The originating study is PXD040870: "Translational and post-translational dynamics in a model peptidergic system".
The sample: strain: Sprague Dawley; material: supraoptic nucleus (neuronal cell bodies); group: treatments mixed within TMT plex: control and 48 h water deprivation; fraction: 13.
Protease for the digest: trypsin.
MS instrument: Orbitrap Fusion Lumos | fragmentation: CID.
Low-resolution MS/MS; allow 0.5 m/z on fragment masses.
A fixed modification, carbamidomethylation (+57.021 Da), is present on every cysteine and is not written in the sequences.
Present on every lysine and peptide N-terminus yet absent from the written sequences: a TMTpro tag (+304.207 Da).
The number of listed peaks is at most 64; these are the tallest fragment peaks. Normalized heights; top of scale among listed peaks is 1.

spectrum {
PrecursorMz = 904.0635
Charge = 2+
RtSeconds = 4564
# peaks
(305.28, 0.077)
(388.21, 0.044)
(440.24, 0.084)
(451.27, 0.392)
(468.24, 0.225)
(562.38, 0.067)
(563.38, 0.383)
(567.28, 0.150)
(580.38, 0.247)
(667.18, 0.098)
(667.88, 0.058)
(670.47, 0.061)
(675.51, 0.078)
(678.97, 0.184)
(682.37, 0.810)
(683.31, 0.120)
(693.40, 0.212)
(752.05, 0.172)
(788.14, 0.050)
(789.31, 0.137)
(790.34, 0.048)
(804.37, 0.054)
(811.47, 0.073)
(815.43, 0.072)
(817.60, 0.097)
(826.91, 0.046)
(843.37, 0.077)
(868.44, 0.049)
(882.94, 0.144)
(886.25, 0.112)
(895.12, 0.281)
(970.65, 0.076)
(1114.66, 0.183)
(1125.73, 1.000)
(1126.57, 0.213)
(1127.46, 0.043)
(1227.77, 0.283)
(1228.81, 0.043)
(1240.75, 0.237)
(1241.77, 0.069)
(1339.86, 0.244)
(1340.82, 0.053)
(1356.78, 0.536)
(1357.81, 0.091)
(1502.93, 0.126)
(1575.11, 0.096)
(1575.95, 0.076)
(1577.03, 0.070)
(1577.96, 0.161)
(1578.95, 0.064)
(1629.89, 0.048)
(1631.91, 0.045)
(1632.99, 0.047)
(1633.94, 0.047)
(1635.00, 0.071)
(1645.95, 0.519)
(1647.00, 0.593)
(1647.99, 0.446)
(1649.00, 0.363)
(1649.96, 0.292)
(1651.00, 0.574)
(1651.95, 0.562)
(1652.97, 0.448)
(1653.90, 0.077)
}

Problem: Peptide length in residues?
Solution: Peptide length = 7 residues.

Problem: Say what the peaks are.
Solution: y4 = 1125.73; b3 = 682.37; b6 = 1356.78; y1 = 451.27; y4++ = 563.38; b5 = 1227.77; precursor-H2O++ = 895.12; y2 = 580.38; y6 = 1339.86; y5 = 1240.75; b1 = 468.24; y4 M+1 = 1126.57; y3 = 693.40; b6++ = 678.97; b4 = 1114.66; b2 = 567.28; b3 M+1 = 683.31; b6 M+1 = 1357.81; a1 = 440.24; y3-H2O = 675.51; y5 M+1 = 1241.77; y2-H2O = 562.38; y6 M+1 = 1340.82; b5 M+1 = 1228.81

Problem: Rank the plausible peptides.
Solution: YVDKLEK
ID confidence: 0.99

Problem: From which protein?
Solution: Ubiquitin carboxyl-terminal hydrolase (Usp5, A6ILL7), residues 354 to 360.

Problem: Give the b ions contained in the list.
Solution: b1, b2, b3, b4, b5 and b6.

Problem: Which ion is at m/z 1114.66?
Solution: The ion b4 accounts for m/z 1114.66: the first 4 residues (YVDK), charge 1+.

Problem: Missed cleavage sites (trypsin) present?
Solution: 1: after K4.